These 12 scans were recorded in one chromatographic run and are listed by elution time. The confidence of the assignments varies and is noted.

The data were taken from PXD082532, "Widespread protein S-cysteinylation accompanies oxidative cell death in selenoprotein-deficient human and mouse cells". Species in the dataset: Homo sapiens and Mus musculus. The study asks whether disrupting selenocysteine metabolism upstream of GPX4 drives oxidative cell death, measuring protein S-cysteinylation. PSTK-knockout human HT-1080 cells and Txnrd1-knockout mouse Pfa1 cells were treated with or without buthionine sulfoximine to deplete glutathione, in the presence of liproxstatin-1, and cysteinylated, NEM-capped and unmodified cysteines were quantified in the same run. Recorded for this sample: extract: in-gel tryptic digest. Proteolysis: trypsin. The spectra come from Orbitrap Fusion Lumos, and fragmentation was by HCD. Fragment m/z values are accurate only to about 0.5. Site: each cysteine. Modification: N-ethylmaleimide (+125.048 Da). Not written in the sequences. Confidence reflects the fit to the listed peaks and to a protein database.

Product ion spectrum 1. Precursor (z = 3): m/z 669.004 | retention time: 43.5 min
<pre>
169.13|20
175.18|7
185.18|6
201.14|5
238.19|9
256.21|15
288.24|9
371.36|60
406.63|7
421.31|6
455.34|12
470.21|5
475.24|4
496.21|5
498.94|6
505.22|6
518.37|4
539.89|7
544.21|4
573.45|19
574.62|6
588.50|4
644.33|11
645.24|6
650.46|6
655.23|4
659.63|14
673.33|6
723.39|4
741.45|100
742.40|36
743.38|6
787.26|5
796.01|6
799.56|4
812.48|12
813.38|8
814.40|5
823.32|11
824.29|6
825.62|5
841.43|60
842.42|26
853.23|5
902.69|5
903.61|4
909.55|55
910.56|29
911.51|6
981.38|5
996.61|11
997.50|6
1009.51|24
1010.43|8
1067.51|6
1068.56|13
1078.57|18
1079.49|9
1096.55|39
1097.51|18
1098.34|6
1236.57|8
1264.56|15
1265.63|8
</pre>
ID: [Acetyl]-EESREPAPASPAPAGVEIR, about even, 60%
Labelled peaks:
<pre>
169.13|20 ?
175.18|7 y1+
185.18|6 ?
201.14|5 ?
238.19|9 ?
256.21|15 ?
288.24|9 y2+
371.36|60 y7++
406.63|7 ?
421.31|6 b7++
455.34|12 y9++
470.21|5 ?
475.24|4 ?
496.21|5 ?
498.94|6 y10++
505.22|6 b9++
518.37|4 ?
539.89|7 ?
544.21|4 b4+
573.45|19 y5+
574.62|6 y5+ isotope
588.50|4 ?
644.33|11 y6+
645.24|6 y6+ isotope
650.46|6 ?
655.23|4 b5-H2O+
659.63|14 ?
673.33|6 b5+
723.39|4 ?
741.45|100 y7+
742.40|36 y7+ isotope
743.38|6 ?
787.26|5 ?
796.01|6 ?
799.56|4 ?
812.48|12 y8+
813.38|8 ?
814.40|5 ?
823.32|11 b7-H2O+
824.29|6 ?
825.62|5 ?
841.43|60 b7+
842.42|26 b7+ isotope
853.23|5 y17++
902.69|5 ?
903.61|4 ?
909.55|55 y9+
910.56|29 y9+ isotope
911.51|6 ?
981.38|5 ?
996.61|11 y10+
997.50|6 y10+ isotope
1009.51|24 b9+
1010.43|8 b9+ isotope
1067.51|6 y11+
1068.56|13 a10+
1078.57|18 b10-H2O+
1079.49|9 b10-H2O+ isotope
1096.55|39 b10+
1097.51|18 b10+ isotope
1098.34|6 ?
1236.57|8 a12+
1264.56|15 b12+
1265.63|8 b12+ isotope
</pre>

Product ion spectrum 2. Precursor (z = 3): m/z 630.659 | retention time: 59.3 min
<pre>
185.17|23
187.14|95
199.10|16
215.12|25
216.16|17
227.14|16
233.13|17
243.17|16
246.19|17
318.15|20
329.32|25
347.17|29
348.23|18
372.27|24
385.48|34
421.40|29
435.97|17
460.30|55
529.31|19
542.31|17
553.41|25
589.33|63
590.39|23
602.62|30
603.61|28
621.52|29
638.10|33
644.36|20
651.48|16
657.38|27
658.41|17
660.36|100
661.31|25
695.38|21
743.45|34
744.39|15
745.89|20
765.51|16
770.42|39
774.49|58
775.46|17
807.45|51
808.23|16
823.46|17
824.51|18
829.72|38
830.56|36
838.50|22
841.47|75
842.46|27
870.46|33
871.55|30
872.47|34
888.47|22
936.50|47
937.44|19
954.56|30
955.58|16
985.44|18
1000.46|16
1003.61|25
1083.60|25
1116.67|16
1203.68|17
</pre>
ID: [Acetyl]-KTQEQLALEM[Oxidation]AELTAR, about even, 60%; alternatively K[Acetyl]TQEQLALEM[Oxidation]AELTAR, less likely, 5%
Positional isomers that this scan does not fully resolve.
Labelled peaks (best match):
<pre>
185.17|23 ?
187.14|95 ?
199.10|16 ?
215.12|25 ?
216.16|17 ?
227.14|16 ?
233.13|17 ?
243.17|16 ?
246.19|17 y2+
318.15|20 ?
329.32|25 b5++
347.17|29 y3+
348.23|18 ?
372.27|24 a3+
385.48|34 ?
421.40|29 b7++
435.97|17 ?
460.30|55 y4+
529.31|19 b4+
542.31|17 b9++
553.41|25 ?
589.33|63 y5+
590.39|23 y5+ isotope
602.62|30 ?
603.61|28 ?
621.52|29 ?
638.10|33 ?
644.36|20 ?
651.48|16 b11++
657.38|27 b5+
658.41|17 ?
660.36|100 y6+
661.31|25 y6+ isotope
695.38|21 ?
743.45|34 ?
744.39|15 ?
745.89|20 y13++
765.51|16 ?
770.42|39 b6+
774.49|58 ?
775.46|17 ?
807.45|51 y7+
808.23|16 ?
823.46|17 ?
824.51|18 ?
829.72|38 ?
830.56|36 ?
838.50|22 ?
841.47|75 b7+
842.46|27 b7+ isotope
870.46|33 ?
871.55|30 ?
872.47|34 ?
888.47|22 ?
936.50|47 y8+
937.44|19 y8+ isotope
954.56|30 b8+
955.58|16 b8+ isotope
985.44|18 ?
1000.46|16 ?
1003.61|25 ?
1083.60|25 b9+
1116.67|16 ?
1203.68|17 ?
</pre>

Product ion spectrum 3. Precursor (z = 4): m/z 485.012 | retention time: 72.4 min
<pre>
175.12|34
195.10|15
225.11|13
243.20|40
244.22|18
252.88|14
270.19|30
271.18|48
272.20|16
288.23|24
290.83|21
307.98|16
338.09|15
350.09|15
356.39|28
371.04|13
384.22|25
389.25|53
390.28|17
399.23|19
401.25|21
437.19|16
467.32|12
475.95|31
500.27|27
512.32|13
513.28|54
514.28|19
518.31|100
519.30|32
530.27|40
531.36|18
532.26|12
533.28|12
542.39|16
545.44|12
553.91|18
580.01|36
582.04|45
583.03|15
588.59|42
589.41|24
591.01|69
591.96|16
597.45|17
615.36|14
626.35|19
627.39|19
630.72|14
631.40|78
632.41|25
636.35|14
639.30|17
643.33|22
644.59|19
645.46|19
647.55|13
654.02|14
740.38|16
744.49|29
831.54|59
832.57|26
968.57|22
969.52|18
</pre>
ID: KHLEINPDHSIIETLR, carrying a sodium ion in place of a proton (+21.982 Da) at an undetermined site, highly likely, 90%
Labelled peaks:
<pre>
175.12|34 y1+
195.10|15 y3++
225.11|13 ?
243.20|40 ?
244.22|18 ?
252.88|14 ?
270.19|30 y2-H2O+
271.18|48 y2-NH3+
272.20|16 ?
288.23|24 y2+
290.83|21 ?
307.98|16 ?
338.09|15 ?
350.09|15 ?
356.39|28 ?
371.04|13 ?
384.22|25 ?
389.25|53 y3+
390.28|17 y3+ isotope
399.23|19 ?
401.25|21 ?
437.19|16 ?
467.32|12 ?
475.95|31 ?
500.27|27 y4-H2O+
512.32|13 b4-H2O+
513.28|54 b4-NH3+
514.28|19 b4-NH3+ isotope
518.31|100 y4+
519.30|32 y4+ isotope
530.27|40 b4+
531.36|18 b4+ isotope
532.26|12 ?
533.28|12 ?
542.39|16 y9++
545.44|12 ?
553.91|18 b9++
580.01|36 ?
582.04|45 ?
583.03|15 ?
588.59|42 b15+++ or b10-H2O++
589.41|24 ?
591.01|69 y10++
591.96|16 ?
597.45|17 b10++
615.36|14 a5+
626.35|19 b5-NH3+
627.39|19 ?
630.72|14 ?
631.40|78 y5+
632.41|25 y5+ isotope
636.35|14 ?
639.30|17 ?
643.33|22 b5+
644.59|19 ?
645.46|19 ?
647.55|13 ?
654.02|14 b11++
740.38|16 b6-NH3+
744.49|29 y6+
831.54|59 y7+
832.57|26 y7+ isotope
968.57|22 y8+
969.52|18 ?
</pre>

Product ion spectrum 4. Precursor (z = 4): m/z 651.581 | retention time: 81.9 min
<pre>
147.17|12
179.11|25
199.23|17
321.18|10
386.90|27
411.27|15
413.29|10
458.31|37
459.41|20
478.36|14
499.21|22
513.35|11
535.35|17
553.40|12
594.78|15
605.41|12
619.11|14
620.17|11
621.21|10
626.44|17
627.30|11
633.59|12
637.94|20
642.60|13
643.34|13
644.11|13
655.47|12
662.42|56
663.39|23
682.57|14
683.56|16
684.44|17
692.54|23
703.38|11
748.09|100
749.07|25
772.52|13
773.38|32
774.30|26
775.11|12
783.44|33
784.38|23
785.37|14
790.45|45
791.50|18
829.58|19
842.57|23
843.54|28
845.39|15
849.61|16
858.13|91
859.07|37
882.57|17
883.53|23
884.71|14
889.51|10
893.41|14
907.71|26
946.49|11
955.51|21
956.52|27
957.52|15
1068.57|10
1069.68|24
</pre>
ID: not identified

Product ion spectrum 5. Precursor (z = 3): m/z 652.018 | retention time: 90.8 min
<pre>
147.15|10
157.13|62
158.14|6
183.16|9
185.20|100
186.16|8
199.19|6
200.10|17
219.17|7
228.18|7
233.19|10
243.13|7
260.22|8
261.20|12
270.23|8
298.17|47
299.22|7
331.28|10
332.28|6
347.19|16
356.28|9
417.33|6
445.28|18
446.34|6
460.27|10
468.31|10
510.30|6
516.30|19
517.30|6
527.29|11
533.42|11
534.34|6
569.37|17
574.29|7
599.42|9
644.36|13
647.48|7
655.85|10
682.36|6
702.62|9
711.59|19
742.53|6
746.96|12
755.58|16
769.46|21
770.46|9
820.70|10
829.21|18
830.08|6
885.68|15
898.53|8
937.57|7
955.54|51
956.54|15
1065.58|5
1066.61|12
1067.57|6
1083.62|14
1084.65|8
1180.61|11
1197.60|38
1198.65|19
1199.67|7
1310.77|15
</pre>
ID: [Delta:H(2)C(2)]-SALFAQINQGESITHALK, highly likely, 90%
Calculated mass: 1953.0320 Da
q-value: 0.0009
Protein match: Adenylyl cyclase-associated protein 1 (Cap1, P40124)
Labelled peaks:
<pre>
147.15|10 y1+
157.13|62 a2+
158.14|6 ?
183.16|9 ?
185.20|100 b2+
186.16|8 ?
199.19|6 ?
200.10|17 ?
219.17|7 ?
228.18|7 ?
233.19|10 ?
243.13|7 y2-NH3+
260.22|8 y2+
261.20|12 ?
270.23|8 a3+
298.17|47 b3+
299.22|7 ?
331.28|10 y3+
332.28|6 ?
347.19|16 ?
356.28|9 ?
417.33|6 a4+
445.28|18 b4+
446.34|6 b4+ isotope
460.27|10 ?
468.31|10 y4+
510.30|6 ?
516.30|19 b5+
517.30|6 b5+ isotope
527.29|11 ?
533.42|11 y10-H2O++
534.34|6 ?
569.37|17 y5+
574.29|7 ?
599.42|9 y11++
644.36|13 b6+
647.48|7 ?
655.85|10 y12++
682.36|6 y6+
702.62|9 ?
711.59|19 ?
742.53|6 ?
746.96|12 ?
755.58|16 y14++
769.46|21 y7+
770.46|9 y7+ isotope
820.70|10 ?
829.21|18 y15++
830.08|6 ?
885.68|15 y16++
898.53|8 y8+
937.57|7 y9-H2O+
955.54|51 y9+
956.54|15 y9+ isotope
1065.58|5 y10-H2O+
1066.61|12 y10-NH3+
1067.57|6 y10-NH3+ isotope
1083.62|14 y10+
1084.65|8 y10+ isotope
1180.61|11 y11-NH3+
1197.60|38 y11+
1198.65|19 y11+ isotope
1199.67|7 ?
1310.77|15 y12+
</pre>

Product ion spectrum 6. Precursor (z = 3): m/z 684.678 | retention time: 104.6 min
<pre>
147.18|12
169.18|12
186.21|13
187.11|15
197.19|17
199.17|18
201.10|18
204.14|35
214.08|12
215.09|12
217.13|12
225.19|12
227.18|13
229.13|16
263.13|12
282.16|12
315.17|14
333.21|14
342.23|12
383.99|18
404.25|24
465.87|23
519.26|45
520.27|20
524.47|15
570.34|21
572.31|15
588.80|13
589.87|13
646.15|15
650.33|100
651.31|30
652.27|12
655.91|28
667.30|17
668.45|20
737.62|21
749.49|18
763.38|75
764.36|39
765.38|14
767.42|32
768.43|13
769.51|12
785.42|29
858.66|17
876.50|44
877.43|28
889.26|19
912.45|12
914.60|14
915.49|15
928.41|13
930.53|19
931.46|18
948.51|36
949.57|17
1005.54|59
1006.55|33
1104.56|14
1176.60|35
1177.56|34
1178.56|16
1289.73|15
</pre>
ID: no peptide assigned

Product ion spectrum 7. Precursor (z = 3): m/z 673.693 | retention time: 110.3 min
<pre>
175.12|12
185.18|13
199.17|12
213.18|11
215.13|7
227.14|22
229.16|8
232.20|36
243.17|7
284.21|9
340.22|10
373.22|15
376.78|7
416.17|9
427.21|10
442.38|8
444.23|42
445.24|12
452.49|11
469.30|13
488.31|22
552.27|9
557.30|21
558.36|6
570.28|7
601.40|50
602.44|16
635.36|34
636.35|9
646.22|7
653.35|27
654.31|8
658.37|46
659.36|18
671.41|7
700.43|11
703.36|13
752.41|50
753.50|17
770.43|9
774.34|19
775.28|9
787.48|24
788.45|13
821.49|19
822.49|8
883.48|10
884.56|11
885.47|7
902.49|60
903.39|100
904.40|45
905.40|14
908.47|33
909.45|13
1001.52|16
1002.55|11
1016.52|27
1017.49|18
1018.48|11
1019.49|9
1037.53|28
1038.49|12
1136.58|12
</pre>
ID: [Acetyl]-LALETTVLVESYTLPDGR, about even, 60%
Labelled peaks:
<pre>
175.12|12 y1+
185.18|13 ?
199.17|12 a2+
213.18|11 ?
215.13|7 y2-NH3+
227.14|22 b2+
229.16|8 ?
232.20|36 y2+
243.17|7 ?
284.21|9 ?
340.22|10 b3+
373.22|15 ?
376.78|7 ?
416.17|9 ?
427.21|10 y4-NH3+
442.38|8 ?
444.23|42 y4+
445.24|12 y4+ isotope
452.49|11 ?
469.30|13 b4+
488.31|22 ?
552.27|9 b5-H2O+
557.30|21 y5+
558.36|6 y5+ isotope
570.28|7 b5+
601.40|50 ?
602.44|16 ?
635.36|34 ?
636.35|9 ?
646.22|7 ?
653.35|27 b6-H2O+
654.31|8 b6-H2O+ isotope
658.37|46 y6+
659.36|18 y6+ isotope
671.41|7 b6+
700.43|11 ?
703.36|13 ?
752.41|50 b7-H2O+
753.50|17 b7-H2O+ isotope
770.43|9 b7+
774.34|19 ?
775.28|9 ?
787.48|24 ?
788.45|13 ?
821.49|19 y7+
822.49|8 y7+ isotope
883.48|10 b8+
884.56|11 ?
885.47|7 ?
902.49|60 ?
903.39|100 ?
904.40|45 ?
905.40|14 ?
908.47|33 y8+
909.45|13 y8+ isotope
1001.52|16 ?
1002.55|11 ?
1016.52|27 ?
1017.49|18 ?
1018.48|11 ?
1019.49|9 ?
1037.53|28 y9+
1038.49|12 y9+ isotope
1136.58|12 y10+
</pre>

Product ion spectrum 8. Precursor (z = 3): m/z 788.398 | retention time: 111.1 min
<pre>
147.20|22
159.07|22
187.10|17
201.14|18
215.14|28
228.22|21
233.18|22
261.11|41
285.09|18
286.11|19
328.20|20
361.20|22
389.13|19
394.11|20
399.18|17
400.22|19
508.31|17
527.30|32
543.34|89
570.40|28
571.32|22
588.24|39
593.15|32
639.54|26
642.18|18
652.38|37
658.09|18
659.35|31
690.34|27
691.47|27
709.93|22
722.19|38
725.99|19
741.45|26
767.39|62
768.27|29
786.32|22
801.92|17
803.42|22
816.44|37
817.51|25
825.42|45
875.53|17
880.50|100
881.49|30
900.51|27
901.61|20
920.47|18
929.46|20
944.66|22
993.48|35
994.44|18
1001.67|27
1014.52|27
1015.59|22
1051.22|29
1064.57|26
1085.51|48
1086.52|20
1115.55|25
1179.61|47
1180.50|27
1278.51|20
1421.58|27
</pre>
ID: [Delta:H(2)C(2)]-YAPTEAQLNAVDALIDSM[Oxidation]SLAK, more likely than not, 75%
Labelled peaks:
<pre>
147.20|22 y1+
159.07|22 ?
187.10|17 ?
201.14|18 y2-NH3+
215.14|28 ?
228.22|21 ?
233.18|22 a2+
261.11|41 b2+
285.09|18 ?
286.11|19 ?
328.20|20 ?
361.20|22 ?
389.13|19 ?
394.11|20 ?
399.18|17 ?
400.22|19 y4-H2O+
508.31|17 ?
527.30|32 ?
543.34|89 b10++
570.40|28 ?
571.32|22 ?
588.24|39 b5+
593.15|32 b11++
639.54|26 ?
642.18|18 ?
652.38|37 y6+
658.09|18 ?
659.35|31 b6+
690.34|27 ?
691.47|27 ?
709.93|22 ?
722.19|38 ?
725.99|19 ?
741.45|26 ?
767.39|62 y7+
768.27|29 y7+ isotope
786.32|22 ?
801.92|17 ?
803.42|22 ?
816.44|37 ?
817.51|25 ?
825.42|45 ?
875.53|17 ?
880.50|100 y8+
881.49|30 y8+ isotope
900.51|27 b8+
901.61|20 b8+ isotope
920.47|18 ?
929.46|20 ?
944.66|22 ?
993.48|35 y9+
994.44|18 y9+ isotope
1001.67|27 ?
1014.52|27 b9+
1015.59|22 b9+ isotope
1051.22|29 ?
1064.57|26 y10+
1085.51|48 b10+
1086.52|20 b10+ isotope
1115.55|25 ?
1179.61|47 y11+
1180.50|27 y11+ isotope
1278.51|20 ?
1421.58|27 ?
</pre>

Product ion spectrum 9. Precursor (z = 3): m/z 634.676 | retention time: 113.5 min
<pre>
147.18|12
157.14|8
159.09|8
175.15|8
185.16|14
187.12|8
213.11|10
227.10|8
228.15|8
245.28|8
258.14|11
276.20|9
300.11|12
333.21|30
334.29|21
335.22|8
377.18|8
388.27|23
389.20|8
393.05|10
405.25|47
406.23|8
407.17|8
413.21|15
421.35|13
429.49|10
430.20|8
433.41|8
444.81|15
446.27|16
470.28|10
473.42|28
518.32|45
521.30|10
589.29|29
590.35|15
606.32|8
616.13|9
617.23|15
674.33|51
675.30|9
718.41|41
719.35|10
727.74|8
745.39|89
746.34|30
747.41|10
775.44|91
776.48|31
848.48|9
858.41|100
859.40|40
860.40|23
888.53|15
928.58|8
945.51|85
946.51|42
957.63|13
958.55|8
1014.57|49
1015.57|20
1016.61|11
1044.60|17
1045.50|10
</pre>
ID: [Delta:H(2)C(2)]-VAHALAEGLGVIACIGEK, more likely than not, 75%
Labelled peaks:
<pre>
147.18|12 y1+
157.14|8 ?
159.09|8 ?
175.15|8 ?
185.16|14 ?
187.12|8 ?
213.11|10 ?
227.10|8 ?
228.15|8 ?
245.28|8 ?
258.14|11 y2-H2O+
276.20|9 y2+
300.11|12 ?
333.21|30 y3+
334.29|21 ?
335.22|8 ?
377.18|8 ?
388.27|23 b8++
389.20|8 ?
393.05|10 ?
405.25|47 b4+
406.23|8 b4+ isotope
407.17|8 ?
413.21|15 ?
421.35|13 ?
429.49|10 ?
430.20|8 ?
433.41|8 ?
444.81|15 b9++
446.27|16 y4+
470.28|10 ?
473.42|28 b10++
518.32|45 b5+
521.30|10 ?
589.29|29 b6+
590.35|15 b6+ isotope
606.32|8 ?
616.13|9 ?
617.23|15 ?
674.33|51 y5+
675.30|9 y5+ isotope
718.41|41 b7+
719.35|10 b7+ isotope
727.74|8 ?
745.39|89 y6+
746.34|30 y6+ isotope
747.41|10 ?
775.44|91 b8+
776.48|31 b8+ isotope
848.48|9 ?
858.41|100 y7+
859.40|40 y7+ isotope
860.40|23 ?
888.53|15 b9+
928.58|8 ?
945.51|85 b10+
946.51|42 b10+ isotope
957.63|13 y8+
958.55|8 y8+ isotope
1014.57|49 y9+
1015.57|20 y9+ isotope
1016.61|11 ?
1044.60|17 b11+
1045.50|10 b11+ isotope
</pre>

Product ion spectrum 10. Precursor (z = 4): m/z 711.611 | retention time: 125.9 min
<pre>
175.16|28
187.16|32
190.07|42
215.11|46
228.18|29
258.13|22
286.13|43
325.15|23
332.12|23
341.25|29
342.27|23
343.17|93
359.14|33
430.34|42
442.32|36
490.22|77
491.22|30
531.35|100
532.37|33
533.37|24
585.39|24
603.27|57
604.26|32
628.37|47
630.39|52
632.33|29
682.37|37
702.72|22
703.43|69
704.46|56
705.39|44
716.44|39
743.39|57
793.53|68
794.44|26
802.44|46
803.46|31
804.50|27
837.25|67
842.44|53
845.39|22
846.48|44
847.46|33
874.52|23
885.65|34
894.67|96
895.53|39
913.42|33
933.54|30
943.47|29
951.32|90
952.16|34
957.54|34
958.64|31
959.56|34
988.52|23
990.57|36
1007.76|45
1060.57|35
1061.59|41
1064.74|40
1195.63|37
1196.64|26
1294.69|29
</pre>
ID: [Acetyl]-DGAGFLINLIDSPGHVDFSSEVTAALR, more likely than not, 80%
Labelled peaks:
<pre>
175.16|28 y1+
187.16|32 a2+
190.07|42 ?
215.11|46 b2+
228.18|29 ?
258.13|22 a3+
286.13|43 b3+
325.15|23 b4-H2O+
332.12|23 ?
341.25|29 y3-H2O+
342.27|23 ?
343.17|93 b4+
359.14|33 y3+
430.34|42 y4+
442.32|36 ?
490.22|77 b5+
491.22|30 b5+ isotope
531.35|100 y5+
532.37|33 y5+ isotope
533.37|24 ?
585.39|24 b6-H2O+
603.27|57 b6+
604.26|32 ?
628.37|47 ?
630.39|52 y6+
632.33|29 ?
682.37|37 ?
702.72|22 ?
703.43|69 ?
704.46|56 ?
705.39|44 ?
716.44|39 y13++ or b7+
743.39|57 ?
793.53|68 y15++
794.44|26 ?
802.44|46 ?
803.46|31 ?
804.50|27 ?
837.25|67 y16++
842.44|53 ?
845.39|22 ?
846.48|44 y8+
847.46|33 ?
874.52|23 ?
885.65|34 ?
894.67|96 y17++
895.53|39 ?
913.42|33 ?
933.54|30 y9+
943.47|29 b9+
951.32|90 y18++
952.16|34 ?
957.54|34 ?
958.64|31 ?
959.56|34 ?
988.52|23 ?
990.57|36 ?
1007.76|45 y19++
1060.57|35 ?
1061.59|41 ?
1064.74|40 y20++
1195.63|37 y11+
1196.64|26 y11+ isotope
1294.69|29 y12+
</pre>

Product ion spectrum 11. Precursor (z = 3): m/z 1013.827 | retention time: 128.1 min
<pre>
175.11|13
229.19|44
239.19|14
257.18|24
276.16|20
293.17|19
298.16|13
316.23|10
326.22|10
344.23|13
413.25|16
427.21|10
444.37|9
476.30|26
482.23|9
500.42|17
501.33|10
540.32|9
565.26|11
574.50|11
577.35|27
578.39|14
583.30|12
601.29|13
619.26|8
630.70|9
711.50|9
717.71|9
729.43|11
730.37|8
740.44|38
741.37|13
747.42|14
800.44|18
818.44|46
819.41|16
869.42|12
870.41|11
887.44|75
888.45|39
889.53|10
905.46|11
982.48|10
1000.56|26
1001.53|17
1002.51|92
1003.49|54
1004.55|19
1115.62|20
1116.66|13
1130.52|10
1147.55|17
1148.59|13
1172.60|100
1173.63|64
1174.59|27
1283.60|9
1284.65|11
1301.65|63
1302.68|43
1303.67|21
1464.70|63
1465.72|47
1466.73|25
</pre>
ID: [Acetyl]-TLSSSTQASIEIDSLYEGIDFYTSITR, more likely than not, 70%
Labelled peaks:
<pre>
175.11|13 y1+
229.19|44 a2+
239.19|14 b2-H2O+
257.18|24 b2+
276.16|20 y2+
293.17|19 ?
298.16|13 ?
316.23|10 a3+
326.22|10 b3-H2O+
344.23|13 b3+
413.25|16 b4-H2O+
427.21|10 ?
444.37|9 y7++
476.30|26 y4+
482.23|9 ?
500.42|17 ?
501.33|10 ?
540.32|9 ?
565.26|11 ?
574.50|11 ?
577.35|27 y5+
578.39|14 ?
583.30|12 ?
601.29|13 b6-H2O+
619.26|8 b6+
630.70|9 ?
711.50|9 ?
717.71|9 ?
729.43|11 b7-H2O+
730.37|8 ?
740.44|38 y6+
741.37|13 y6+ isotope
747.42|14 b7+
800.44|18 b8-H2O+
818.44|46 b8+
819.41|16 b8+ isotope
869.42|12 y7-H2O+
870.41|11 ?
887.44|75 y7+
888.45|39 y7+ isotope
889.53|10 ?
905.46|11 b9+
982.48|10 ?
1000.56|26 b10-H2O+
1001.53|17 ?
1002.51|92 y8+
1003.49|54 y8+ isotope
1004.55|19 ?
1115.62|20 y9+
1116.66|13 y9+ isotope
1130.52|10 b11-NH3+
1147.55|17 b11+
1148.59|13 b11+ isotope
1172.60|100 y10+
1173.63|64 y10+ isotope
1174.59|27 ?
1283.60|9 y11-H2O+
1284.65|11 y11-NH3+
1301.65|63 y11+
1302.68|43 y11+ isotope
1303.67|21 ?
1464.70|63 y12+
1465.72|47 y12+ isotope
1466.73|25 ?
</pre>

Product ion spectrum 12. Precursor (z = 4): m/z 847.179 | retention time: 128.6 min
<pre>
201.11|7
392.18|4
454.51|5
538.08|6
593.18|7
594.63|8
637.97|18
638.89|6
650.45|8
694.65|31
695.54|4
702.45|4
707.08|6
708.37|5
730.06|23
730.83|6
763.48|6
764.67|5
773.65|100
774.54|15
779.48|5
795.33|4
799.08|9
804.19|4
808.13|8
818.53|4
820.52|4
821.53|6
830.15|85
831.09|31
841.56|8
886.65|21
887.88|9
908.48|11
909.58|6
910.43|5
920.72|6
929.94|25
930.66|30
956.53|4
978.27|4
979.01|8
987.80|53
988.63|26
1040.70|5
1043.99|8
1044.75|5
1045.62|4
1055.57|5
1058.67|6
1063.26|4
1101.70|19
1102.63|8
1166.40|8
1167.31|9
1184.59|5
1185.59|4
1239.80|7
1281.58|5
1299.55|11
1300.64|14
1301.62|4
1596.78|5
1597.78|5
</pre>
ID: [Acetyl]-LKGFGYAEFEDLDSLLSALSLNEESLGNRR, about even, 55%
Labelled peaks:
<pre>
201.11|7 ?
392.18|4 ?
454.51|5 ?
538.08|6 ?
593.18|7 ?
594.63|8 y10++
637.97|18 y11++
638.89|6 ?
650.45|8 b11++
694.65|31 y12++
695.54|4 ?
702.45|4 y6+
707.08|6 b12++
708.37|5 b6+
730.06|23 y13++
730.83|6 ?
763.48|6 ?
764.67|5 ?
773.65|100 y14++
774.54|15 ?
779.48|5 b7+
795.33|4 ?
799.08|9 b14-H2O++
804.19|4 ?
808.13|8 b14++
818.53|4 ?
820.52|4 ?
821.53|6 ?
830.15|85 y15++
831.09|31 ?
841.56|8 ?
886.65|21 y16++
887.88|9 ?
908.48|11 b8+
909.58|6 b8+ isotope
910.43|5 ?
920.72|6 ?
929.94|25 y17++
930.66|30 ?
956.53|4 ?
978.27|4 ?
979.01|8 y18-NH3++ or y18-H2O++
987.80|53 y18++
988.63|26 ?
1040.70|5 ?
1043.99|8 y19++
1044.75|5 ?
1045.62|4 ?
1055.57|5 b9+
1058.67|6 ?
1063.26|4 ?
1101.70|19 y20++
1102.63|8 ?
1166.40|8 y21++ or b10-H2O+
1167.31|9 ?
1184.59|5 b10+
1185.59|4 b10+ isotope
1239.80|7 y22++
1281.58|5 b11-H2O+
1299.55|11 b11+
1300.64|14 ?
1301.62|4 ?
1596.78|5 b14-H2O+
1597.78|5 b14-H2O+ isotope
</pre>